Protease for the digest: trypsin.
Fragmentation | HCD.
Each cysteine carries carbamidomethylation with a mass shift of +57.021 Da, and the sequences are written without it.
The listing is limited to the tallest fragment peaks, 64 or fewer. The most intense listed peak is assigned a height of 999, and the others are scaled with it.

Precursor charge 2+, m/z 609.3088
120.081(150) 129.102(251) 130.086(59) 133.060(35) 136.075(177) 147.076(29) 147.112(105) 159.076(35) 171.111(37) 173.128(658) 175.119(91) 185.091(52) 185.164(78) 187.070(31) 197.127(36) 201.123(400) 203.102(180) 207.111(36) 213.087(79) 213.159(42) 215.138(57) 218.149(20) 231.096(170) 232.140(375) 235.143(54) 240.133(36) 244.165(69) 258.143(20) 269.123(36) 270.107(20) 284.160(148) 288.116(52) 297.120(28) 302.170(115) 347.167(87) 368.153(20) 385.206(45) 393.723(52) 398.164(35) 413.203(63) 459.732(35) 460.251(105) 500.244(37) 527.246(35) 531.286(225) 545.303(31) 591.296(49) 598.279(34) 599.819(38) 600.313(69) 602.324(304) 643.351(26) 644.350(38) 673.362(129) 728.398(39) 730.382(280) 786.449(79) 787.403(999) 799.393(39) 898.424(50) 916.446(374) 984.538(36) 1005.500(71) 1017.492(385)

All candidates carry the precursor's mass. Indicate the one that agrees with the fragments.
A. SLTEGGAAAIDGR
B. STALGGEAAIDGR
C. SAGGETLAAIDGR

Answer A: SLTEGGAAAIDGR.

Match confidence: 0.99
Peak assignments:
int(EG-CO) 159.076
a2 173.128
y1 175.119
int(EG) 187.070
int(LT-H2O) 197.127
b2 201.123
int(TE-CO) 203.102
int(TE-H2O) 213.087
int(LT) 215.138
int(TE) 231.096
y2 232.140
int(TEG-H2O) 270.107
b3-H2O 284.160
int(TEG) 288.116
b3 302.170
y3 347.167
b4-H2O 413.203
y4 460.251
y11-H2O++ 500.244
b6-H2O 527.246
y5 531.286
b7-H2O 598.279
y6 602.324
y7 673.362
y8 730.382
y9 787.403
y10 916.446
y11 1017.492